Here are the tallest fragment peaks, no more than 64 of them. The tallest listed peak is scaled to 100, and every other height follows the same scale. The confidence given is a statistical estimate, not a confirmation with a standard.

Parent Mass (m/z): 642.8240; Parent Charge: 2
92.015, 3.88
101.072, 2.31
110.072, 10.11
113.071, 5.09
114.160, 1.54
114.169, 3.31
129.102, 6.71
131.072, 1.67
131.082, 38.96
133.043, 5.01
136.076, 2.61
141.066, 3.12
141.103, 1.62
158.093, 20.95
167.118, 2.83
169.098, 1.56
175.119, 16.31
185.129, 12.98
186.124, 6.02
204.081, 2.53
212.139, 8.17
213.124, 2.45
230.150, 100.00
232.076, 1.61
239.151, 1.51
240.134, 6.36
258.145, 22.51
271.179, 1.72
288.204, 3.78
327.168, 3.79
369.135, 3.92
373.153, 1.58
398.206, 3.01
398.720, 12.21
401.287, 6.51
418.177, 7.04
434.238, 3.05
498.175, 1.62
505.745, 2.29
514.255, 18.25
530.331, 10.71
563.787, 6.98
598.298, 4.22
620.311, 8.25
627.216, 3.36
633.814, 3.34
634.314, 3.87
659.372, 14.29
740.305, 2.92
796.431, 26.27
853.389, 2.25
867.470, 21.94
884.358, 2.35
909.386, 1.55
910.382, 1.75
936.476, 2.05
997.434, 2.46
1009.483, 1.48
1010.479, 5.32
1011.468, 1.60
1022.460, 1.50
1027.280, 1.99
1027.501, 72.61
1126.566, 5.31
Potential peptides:
1. [Carbamidomethyl]-TVC[Carbamidomethyl]AHEELLR [80%]
Observed mass: 1283.633 Da
Labelled peaks:
110.072 → immonium H
131.082 → a1
133.043 → immonium C(cam)
158.093 → y1-NH3
175.119 → y1
204.081 → int(C[Carbamidomethyl]A-CO)
230.150 → a2
232.076 → int(C[Carbamidomethyl]A)
240.134 → b2-H2O
258.145 → b2
271.179 → y2-NH3
288.204 → y2
369.135 → int(C[Carbamidomethyl]AH)
398.720 → y6++
401.287 → y3
418.177 → b3
434.238 → y7++
498.175 → int(C[Carbamidomethyl]AHE)
505.745 → y8-NH3++
514.255 → y8++
530.331 → y4
563.787 → y9++
633.814 → p-H2O++
634.314 → p-NH3++
659.372 → y5
796.431 → y6
867.470 → y7
884.358 → b7
997.434 → b8
1009.483 → y8-H2O
1010.479 → y8-NH3
1027.501 → y8
1126.566 → y9

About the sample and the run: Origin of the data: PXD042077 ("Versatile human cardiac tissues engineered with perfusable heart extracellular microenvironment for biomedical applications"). The sample derives from Sus scrofa domesticus. Proteins were cut into peptides with trypsin. How were the spectra acquired? On Q Exactive HF, using HCD.